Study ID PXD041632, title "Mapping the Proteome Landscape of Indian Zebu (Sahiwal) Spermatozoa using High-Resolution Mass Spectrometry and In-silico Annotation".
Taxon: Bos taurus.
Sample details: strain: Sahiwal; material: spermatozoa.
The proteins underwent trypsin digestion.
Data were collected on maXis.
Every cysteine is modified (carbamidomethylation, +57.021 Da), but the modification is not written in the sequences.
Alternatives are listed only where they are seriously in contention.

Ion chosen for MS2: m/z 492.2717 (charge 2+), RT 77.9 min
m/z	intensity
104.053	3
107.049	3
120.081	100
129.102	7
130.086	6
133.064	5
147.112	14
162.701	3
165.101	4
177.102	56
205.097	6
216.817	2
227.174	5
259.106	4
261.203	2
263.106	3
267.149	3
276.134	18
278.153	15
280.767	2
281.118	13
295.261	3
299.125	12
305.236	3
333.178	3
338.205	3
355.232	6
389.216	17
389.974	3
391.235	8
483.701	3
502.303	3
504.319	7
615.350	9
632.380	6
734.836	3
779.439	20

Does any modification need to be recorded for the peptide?
No, none.

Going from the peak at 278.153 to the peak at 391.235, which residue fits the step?
With a residue mass of 113.084, leucine or isoleucine (L/I) matches the gap of 113.082.

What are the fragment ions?
120.081 = F immonium, 177.102 = a2, 779.439 = y6, 276.134 = int(FQ), 389.216 = int(FQL), 278.153 = y2, 147.112 = y1, 615.350 = y5-NH3, 391.235 = y3, 504.319 = y4, 129.102 = y1-H2O, 205.097 = b2, 130.086 = y1-NH3, 632.380 = y5, 355.232 = int(QLL), 227.174 = int(LL), 502.303 = int(FQLL), 104.053 = M immonium

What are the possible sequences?
GFFQLLMK
Confidence in the match: confident, 99%

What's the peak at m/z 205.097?
The signal at m/z 205.097 is annotated b2: the first 2 residues (GF), charge 1+.

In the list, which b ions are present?
b2.

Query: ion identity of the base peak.
m/z 120.081 = F immonium; the immonium ion of phenylalanine.

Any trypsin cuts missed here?
None.